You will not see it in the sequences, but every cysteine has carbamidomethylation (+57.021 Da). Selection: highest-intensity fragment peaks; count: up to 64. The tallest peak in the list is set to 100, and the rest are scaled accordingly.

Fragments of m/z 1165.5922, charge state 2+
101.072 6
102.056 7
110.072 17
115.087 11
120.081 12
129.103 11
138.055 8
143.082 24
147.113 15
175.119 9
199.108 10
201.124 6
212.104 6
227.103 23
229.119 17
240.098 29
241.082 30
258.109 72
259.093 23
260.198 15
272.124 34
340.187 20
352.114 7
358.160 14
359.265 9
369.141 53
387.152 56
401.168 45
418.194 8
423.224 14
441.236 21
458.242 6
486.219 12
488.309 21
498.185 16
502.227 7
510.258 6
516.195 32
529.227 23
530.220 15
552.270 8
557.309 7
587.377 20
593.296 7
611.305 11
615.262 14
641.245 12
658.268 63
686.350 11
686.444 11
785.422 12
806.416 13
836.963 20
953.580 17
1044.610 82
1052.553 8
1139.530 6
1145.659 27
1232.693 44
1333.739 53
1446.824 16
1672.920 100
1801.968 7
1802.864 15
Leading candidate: (carb)-VEEQEPELTSTPNFVVEVIK (confidence 99%)
Mods: carbamylation on the N-terminus
Theoretical neutral mass: 2329.1689 Da
Precursor mass error: +0.4 ppm
Cleavages seen: 16 of 19
From protein: Complement component 1 Q subcomponent-binding protein, mitochondrial (C1QBP, Q07021)
Protein's organism: Homo sapiens
Measured neutral mass: 2329.170 Da
Peak annotations: y15 = 1672.92, y9 = 1044.61, int(EQ) = 258.11, b5 = 658.27, int(EEQ) = 387.15, int(EEQ-H2O) = 369.14, y12 = 1333.74, b3 = 401.17, y11 = 1232.69, b2 = 272.12, int(EEQE) = 516.20, int(EE-H2O) = 241.08, int(EQ-H2O) = 240.10, y10 = 1145.66, b1 = 143.08, int(EP) = 227.10, b4 = 529.23, int(EE) = 259.09, int(PELT) = 441.24, y4 = 488.31, y5 = 587.38, int(PEL) = 340.19, y15 2+ = 836.96, int(VE) = 229.12, y13 = 1446.82, y1 = 147.11, y2 = 260.20, imm F = 120.08, b5-NH3 = 641.25, int(PNFVVE) = 686.35, y6 = 686.44, y1-H2O = 129.10, a1 = 115.09, int(TP) = 199.11, y3 = 359.27, y16 = 1801.97, imm E = 102.06, int(PNFVV) = 557.31, int(VE-CO) = 201.12, imm Q = 101.07, int(PN) = 212.10, int(PNFV) = 458.24

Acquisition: This sample is of Homo sapiens origin. enzyme=trypsin. Fragmented by HCD.